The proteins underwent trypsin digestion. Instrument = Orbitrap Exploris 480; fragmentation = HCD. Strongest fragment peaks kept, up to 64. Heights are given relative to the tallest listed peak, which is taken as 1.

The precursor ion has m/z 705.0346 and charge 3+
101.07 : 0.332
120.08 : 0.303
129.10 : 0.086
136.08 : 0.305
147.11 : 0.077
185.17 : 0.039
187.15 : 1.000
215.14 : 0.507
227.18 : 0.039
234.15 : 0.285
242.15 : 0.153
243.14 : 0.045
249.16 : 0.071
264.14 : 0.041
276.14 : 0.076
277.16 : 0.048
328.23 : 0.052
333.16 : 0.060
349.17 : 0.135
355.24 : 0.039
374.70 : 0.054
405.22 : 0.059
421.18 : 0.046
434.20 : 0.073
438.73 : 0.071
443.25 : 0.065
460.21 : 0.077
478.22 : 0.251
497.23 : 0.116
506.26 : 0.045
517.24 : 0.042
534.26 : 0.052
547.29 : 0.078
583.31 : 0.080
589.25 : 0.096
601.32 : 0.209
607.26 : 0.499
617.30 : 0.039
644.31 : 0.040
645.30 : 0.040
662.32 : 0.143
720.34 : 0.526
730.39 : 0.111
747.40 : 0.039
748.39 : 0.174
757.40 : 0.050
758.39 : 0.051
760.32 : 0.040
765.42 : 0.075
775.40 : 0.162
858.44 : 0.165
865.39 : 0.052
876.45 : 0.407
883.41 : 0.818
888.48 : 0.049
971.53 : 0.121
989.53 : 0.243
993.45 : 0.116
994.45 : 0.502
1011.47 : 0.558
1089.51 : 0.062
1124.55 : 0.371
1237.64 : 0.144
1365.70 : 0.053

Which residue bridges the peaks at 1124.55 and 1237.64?
The two peaks differ by 113.09; this matches leucine or isoleucine (L/I), residue mass 113.08.

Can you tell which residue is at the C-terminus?
Lysine, i.e. K.

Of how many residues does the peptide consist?
Length: 18 residues.

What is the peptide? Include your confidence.
TLLDTGFQLLQYLEEDSK (99%)

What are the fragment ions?
m/z 187.15: a2
m/z 883.41: y7
m/z 1011.47: y8
m/z 720.34: y6
m/z 215.14: b2
m/z 994.45: y8-NH3
m/z 607.26: y5
m/z 876.45: b8
m/z 1124.55: y9
m/z 101.07: imm. Q
m/z 136.08: imm. Y
m/z 120.08: imm. F
m/z 234.15: y2
m/z 478.22: y4
m/z 989.53: b9
m/z 601.32: b6
m/z 748.39: b7
m/z 858.44: b8-H2O
m/z 242.15: internal QL
m/z 1237.64: y10
m/z 349.17: y3
m/z 971.53: b9-H2O
m/z 497.23: y8-H2O(2+)
m/z 993.45: y8-H2O
m/z 730.39: b7-H2O
m/z 589.25: y5-H2O
m/z 129.10: y1-H2O
m/z 583.31: b6-H2O
m/z 460.21: y4-H2O
m/z 147.11: y1
m/z 276.14: internal FQ
m/z 434.20: internal TGFQ
m/z 249.16: internal YL-CO
m/z 443.25: b4
m/z 333.16: internal GFQ
m/z 405.22: internal LQY
m/z 1365.70: y11
m/z 865.39: y7-H2O
m/z 534.26: internal QYLE
m/z 328.23: b3
m/z 277.16: internal YL
m/z 421.18: internal DTGF
m/z 243.14: internal LE
m/z 355.24: internal QLL
m/z 227.18: internal LL

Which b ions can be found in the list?
b2, b3, b4, b6, b7, b8 and b9.

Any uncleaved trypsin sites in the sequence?
The peptide contains none.

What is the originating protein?
Adenylyl-sulfate reductase subunit alpha (aprA, A0A4P6HRV0, Solidesulfovibrio carbinolicus), residues 564 to 581.